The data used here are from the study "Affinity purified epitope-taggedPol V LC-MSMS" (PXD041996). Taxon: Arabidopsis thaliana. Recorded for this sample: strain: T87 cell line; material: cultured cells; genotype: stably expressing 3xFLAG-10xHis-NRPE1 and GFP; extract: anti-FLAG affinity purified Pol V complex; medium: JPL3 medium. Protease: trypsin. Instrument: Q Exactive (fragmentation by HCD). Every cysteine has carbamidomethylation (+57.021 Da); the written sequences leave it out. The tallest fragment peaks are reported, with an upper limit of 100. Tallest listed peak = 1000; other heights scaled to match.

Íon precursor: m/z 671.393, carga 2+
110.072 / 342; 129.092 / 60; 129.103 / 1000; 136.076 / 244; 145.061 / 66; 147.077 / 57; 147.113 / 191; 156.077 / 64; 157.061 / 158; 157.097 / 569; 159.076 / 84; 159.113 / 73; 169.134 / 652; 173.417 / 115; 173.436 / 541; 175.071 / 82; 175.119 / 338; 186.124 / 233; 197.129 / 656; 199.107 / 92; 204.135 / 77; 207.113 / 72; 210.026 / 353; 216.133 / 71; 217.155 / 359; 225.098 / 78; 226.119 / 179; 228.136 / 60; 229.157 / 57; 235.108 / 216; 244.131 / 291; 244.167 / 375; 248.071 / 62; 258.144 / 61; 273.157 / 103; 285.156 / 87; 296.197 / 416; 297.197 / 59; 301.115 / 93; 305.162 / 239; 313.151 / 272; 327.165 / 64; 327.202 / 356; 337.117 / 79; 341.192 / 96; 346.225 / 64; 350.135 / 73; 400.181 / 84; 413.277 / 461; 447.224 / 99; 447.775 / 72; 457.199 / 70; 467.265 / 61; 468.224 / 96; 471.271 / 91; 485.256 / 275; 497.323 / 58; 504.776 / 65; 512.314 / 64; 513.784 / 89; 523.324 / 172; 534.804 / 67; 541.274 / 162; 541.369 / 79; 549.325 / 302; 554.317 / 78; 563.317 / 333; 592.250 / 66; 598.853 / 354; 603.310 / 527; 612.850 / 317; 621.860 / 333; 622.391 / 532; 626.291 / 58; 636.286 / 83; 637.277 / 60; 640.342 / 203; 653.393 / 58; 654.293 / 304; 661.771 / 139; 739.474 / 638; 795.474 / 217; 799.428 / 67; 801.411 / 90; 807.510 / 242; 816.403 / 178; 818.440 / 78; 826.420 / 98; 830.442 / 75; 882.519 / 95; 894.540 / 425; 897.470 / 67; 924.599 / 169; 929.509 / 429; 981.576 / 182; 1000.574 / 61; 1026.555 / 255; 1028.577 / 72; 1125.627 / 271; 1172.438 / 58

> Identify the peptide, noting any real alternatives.
VGSSSGKPTKPVVV
Estimated confidence: high
Close rivals: none

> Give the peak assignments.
{"a2": 129.103, "y7": 739.474, "b2": 157.097, "internal-PTKPVV": 622.391, "b7": 603.310, "y4": 413.277, "b10": 929.509, "internal-PVV": 296.197, "y2": 217.155, "internal-KPT": 327.202, "y13²⁺": 621.860, "b12²⁺": 563.317, "b13²⁺": 612.850, "b3": 244.131, "b4-H2O": 313.151, "b12": 1125.627, "b11": 1026.555, "b3-H2O": 226.119, "internal-PTKPV": 523.324, "y9": 924.599, "internal-SGK": 273.157, "b9": 801.411, "b11²⁺": 513.784, "b5-H2O": 400.181, "y5": 541.369, "b12-H2O²⁺": 554.317, "a3": 216.133, "b6-H2O": 457.199, "b11-H2O²⁺": 504.776}

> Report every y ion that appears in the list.
y2, y4, y5, y7, y9 and y13.

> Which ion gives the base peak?
mz=129.103; ion=a2; description=the first 2 residues (VG), charge 1+, minus CO

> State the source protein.
Peptidyl-prolyl cis-trans isomerase CYP18-3 (CYP18-3, P34790), residues 152 to 165.